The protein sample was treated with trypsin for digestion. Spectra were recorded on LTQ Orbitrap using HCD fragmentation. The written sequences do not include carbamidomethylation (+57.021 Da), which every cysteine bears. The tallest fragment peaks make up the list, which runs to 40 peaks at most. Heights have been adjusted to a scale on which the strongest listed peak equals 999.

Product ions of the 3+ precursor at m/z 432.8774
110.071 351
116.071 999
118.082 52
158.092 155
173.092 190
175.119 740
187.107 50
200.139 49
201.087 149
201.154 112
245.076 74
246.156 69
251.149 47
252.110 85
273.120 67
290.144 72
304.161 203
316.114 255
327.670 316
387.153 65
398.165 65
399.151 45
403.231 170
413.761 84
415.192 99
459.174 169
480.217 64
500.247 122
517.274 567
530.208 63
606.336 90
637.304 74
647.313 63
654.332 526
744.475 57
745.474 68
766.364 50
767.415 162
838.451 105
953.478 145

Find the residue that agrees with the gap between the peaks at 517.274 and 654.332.
The observed gap, 137.058, agrees with the residue mass of histidine (H), 137.059.

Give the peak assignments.
y1+ +R at 175.119 | y2+ +D at 290.144 | y3+ +L at 403.231 | y4+ +N at 517.274 | y5+ +H at 654.332 | y5++ at 327.670 | y6+ +L at 767.415 | y7+ +A at 838.451 | y8+ +D at 953.478 | b4+ at 459.174 | b5+ +A at 530.208 | y1-NH3+ at 158.092 | y2-NH3+ at 273.120 | y4-NH3+ at 500.247 | y5-NH3+ at 637.304 | a1+ at 116.071 | a2+ at 187.107 | AE-CO internal at 173.092 | AE internal at 201.087 | ED internal at 245.076 | LH internal at 251.149 | HN internal at 252.110 | AED internal at 316.114 | AEDA internal at 387.153 | HNLD internal at 480.217 | Imm-H at 110.071

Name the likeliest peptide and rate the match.
(+28.03)-DAEDALHNLDR
How sure: 90%

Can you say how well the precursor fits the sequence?
-0.2 ppm, based on a calculated m/z of 432.8775.

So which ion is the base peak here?
The peak at m/z 116.071 is assigned to a1+, which represents the first residue (D), charge 1+, minus CO.